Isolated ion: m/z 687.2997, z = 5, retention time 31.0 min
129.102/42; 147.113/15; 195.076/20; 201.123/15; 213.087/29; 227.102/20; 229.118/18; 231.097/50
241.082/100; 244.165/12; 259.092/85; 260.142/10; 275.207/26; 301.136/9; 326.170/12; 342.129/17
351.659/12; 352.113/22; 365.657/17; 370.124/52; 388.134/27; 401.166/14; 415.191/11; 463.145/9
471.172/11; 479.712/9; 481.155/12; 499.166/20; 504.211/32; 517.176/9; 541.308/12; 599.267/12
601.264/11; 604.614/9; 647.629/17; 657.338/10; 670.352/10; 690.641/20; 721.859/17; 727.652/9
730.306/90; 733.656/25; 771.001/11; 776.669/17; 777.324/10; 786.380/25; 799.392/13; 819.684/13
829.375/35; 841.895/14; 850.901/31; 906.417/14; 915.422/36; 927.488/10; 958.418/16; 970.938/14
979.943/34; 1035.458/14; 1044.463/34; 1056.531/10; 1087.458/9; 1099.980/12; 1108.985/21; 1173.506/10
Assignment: MKDEPEVEEEEEEEEEEEKEKEEHEKK
How sure: high, 99%
Precursor mass error: +1.5 ppm
Matched intensity: 79%
Cleavages seen: 22 of 26
Organism: Homo sapiens
Neutral mass: 3431.462 Da
Order taken from the database: M1-K2, D3-E4, E18-K19, H24-E25
Ion assignments:
129.102/42 = y1-H2O; 147.113/15 = y1; 195.076/20 = ?; 201.123/15 = int EV-CO; 213.087/29 = ?; 227.102/20 = int EP; 229.118/18 = int EV; 231.097/50 = int EE-CO
241.082/100 = int EE-H2O; 244.165/12 = ?; 259.092/85 = int EE; 260.142/10 = b2; 275.207/26 = y2; 301.136/9 = b5(2+); 326.170/12 = int PEV; 342.129/17 = int DEP
351.659/12 = ?; 352.113/22 = ?; 365.657/17 = b6(2+); 370.124/52 = int EEE-H2O; 388.134/27 = int EEE; 401.166/14 = ?; 415.191/11 = b7(2+); 463.145/9 = ?
471.172/11 = int DEPE; 479.712/9 = b8(2+); 481.155/12 = ?; 499.166/20 = ?; 504.211/32 = b4; 517.176/9 = int EEEE; 541.308/12 = y4; 599.267/12 = ?
601.264/11 = b5; 604.614/9 = ?; 647.629/17 = ?; 657.338/10 = y10(2+); 670.352/10 = y5; 690.641/20 = ?; 721.859/17 = y11(2+); 727.652/9 = ?
730.306/90 = b6; 733.656/25 = ?; 771.001/11 = ?; 776.669/17 = ?; 777.324/10 = ?; 786.380/25 = y12(2+); 799.392/13 = y6; 819.684/13 = ?
829.375/35 = b7; 841.895/14 = y13-H2O(2+); 850.901/31 = y13(2+); 906.417/14 = y14-H2O(2+); 915.422/36 = y14(2+); 927.488/10 = y7; 958.418/16 = b8; 970.938/14 = y15-H2O(2+)
979.943/34 = y15(2+); 1035.458/14 = y16-H2O(2+); 1044.463/34 = y16(2+); 1056.531/10 = y8; 1087.458/9 = b9; 1099.980/12 = y17-H2O(2+); 1108.985/21 = y17(2+); 1173.506/10 = y18(2+)

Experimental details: The analysed material came from Homo sapiens. The sample: clinical group: histologically normal; time: adult; material: CD8+ T cells; extract: basic reversed-phase peptide fractionation; method: basic reversed-phase fractionation, LTQ Orbitrap Elite; fraction: 10. The digesting enzyme was trypsin. Dissociation method: HCD.